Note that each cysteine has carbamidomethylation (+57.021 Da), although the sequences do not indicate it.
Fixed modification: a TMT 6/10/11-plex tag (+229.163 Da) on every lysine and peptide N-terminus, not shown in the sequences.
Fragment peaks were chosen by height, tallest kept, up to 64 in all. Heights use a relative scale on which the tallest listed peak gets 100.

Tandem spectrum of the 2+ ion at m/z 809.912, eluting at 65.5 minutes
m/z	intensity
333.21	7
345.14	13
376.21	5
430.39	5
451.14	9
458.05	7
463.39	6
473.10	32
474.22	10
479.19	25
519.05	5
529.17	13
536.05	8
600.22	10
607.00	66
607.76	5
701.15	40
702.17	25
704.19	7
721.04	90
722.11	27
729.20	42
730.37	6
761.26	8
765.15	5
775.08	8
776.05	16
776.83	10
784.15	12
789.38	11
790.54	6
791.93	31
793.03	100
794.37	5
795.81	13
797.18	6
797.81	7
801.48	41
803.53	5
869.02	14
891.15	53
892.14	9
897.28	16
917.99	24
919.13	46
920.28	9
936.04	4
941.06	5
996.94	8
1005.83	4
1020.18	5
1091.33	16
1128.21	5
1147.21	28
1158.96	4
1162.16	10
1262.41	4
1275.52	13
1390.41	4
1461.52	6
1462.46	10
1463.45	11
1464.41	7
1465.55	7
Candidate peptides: {"GADIDQQWGPFR": "90%"}
Modifications: only the fixed ones | Calculated mass: 1617.8102 Da | Intensity explained: 8% | Cleavages seen: 2 of 11 | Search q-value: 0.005 | Species: Mus musculus | Measured neutral mass: 1617.809 Da
Interpreted peaks:
333.21	7	unknown
345.14	13	unknown
376.21	5	unknown
430.39	5	unknown
451.14	9	unknown
458.05	7	y4-H2O
463.39	6	unknown
473.10	32	b3
474.22	10	b3 13C
479.19	25	unknown
519.05	5	unknown
529.17	13	unknown
536.05	8	unknown
600.22	10	unknown
607.00	66	unknown
607.76	5	unknown
701.15	40	b5
702.17	25	unknown
704.19	7	unknown
721.04	90	unknown
722.11	27	unknown
729.20	42	unknown
730.37	6	unknown
761.26	8	unknown
765.15	5	unknown
775.08	8	unknown
776.05	16	unknown
776.83	10	unknown
784.15	12	unknown
789.38	11	unknown
790.54	6	unknown
791.93	31	unknown
793.03	100	unknown
794.37	5	unknown
795.81	13	unknown
797.18	6	unknown
797.81	7	unknown
801.48	41	unknown
803.53	5	unknown
869.02	14	unknown
891.15	53	unknown
892.14	9	unknown
897.28	16	unknown
917.99	24	unknown
919.13	46	unknown
920.28	9	unknown
936.04	4	unknown
941.06	5	unknown
996.94	8	unknown
1005.83	4	unknown
1020.18	5	unknown
1091.33	16	unknown
1128.21	5	unknown
1147.21	28	unknown
1158.96	4	unknown
1162.16	10	unknown
1262.41	4	unknown
1275.52	13	unknown
1390.41	4	unknown
1461.52	6	unknown
1462.46	10	unknown
1463.45	11	unknown
1464.41	7	unknown
1465.55	7	unknown

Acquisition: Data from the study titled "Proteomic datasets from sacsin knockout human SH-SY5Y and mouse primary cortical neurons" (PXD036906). The sample material stems from Mus musculus. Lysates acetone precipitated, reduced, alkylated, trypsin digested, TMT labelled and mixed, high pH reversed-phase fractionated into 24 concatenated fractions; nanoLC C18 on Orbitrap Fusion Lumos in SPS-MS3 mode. The protease here was trypsin. How were the ions fragmented? By CID. The fragment scans are low resolution (about ±0.5 m/z).